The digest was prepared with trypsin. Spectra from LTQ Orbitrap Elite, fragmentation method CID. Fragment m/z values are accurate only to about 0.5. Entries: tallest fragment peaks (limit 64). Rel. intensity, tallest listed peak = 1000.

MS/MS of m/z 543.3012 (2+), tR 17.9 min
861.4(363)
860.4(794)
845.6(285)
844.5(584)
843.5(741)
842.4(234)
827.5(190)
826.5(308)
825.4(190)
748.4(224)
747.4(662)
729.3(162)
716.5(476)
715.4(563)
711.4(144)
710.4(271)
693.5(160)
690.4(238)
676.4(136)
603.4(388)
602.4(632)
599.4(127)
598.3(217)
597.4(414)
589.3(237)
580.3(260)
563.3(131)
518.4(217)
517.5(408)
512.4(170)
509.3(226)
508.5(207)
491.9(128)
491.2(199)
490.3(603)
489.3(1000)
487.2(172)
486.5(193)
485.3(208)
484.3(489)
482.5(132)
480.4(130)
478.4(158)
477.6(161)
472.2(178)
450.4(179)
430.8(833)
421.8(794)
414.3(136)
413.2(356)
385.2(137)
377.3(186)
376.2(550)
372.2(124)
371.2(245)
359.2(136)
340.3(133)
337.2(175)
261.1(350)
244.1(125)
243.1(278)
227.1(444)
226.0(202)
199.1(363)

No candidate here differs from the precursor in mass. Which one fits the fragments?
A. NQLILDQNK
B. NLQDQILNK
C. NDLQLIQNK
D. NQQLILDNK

Answer: D

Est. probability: 99%
Peak annotations: 261.1 = y(2), 376.2 = y(3), 489.3 = y(4), 602.4 = y(5), 715.4 = y(6), 843.5 = y(7), 243.1 = b(2), 371.2 = b(3), 484.3 = b(4), 597.4 = b(5), 710.4 = b(6), 825.4 = b(7), 472.2 = y(4)-NH3, 226.0 = b(2)-NH3, 580.3 = b(5)-NH3, 377.3 = y(3) M+1, 485.3 = b(4) M+1, 598.3 = b(5) M+1, 711.4 = b(6) M+1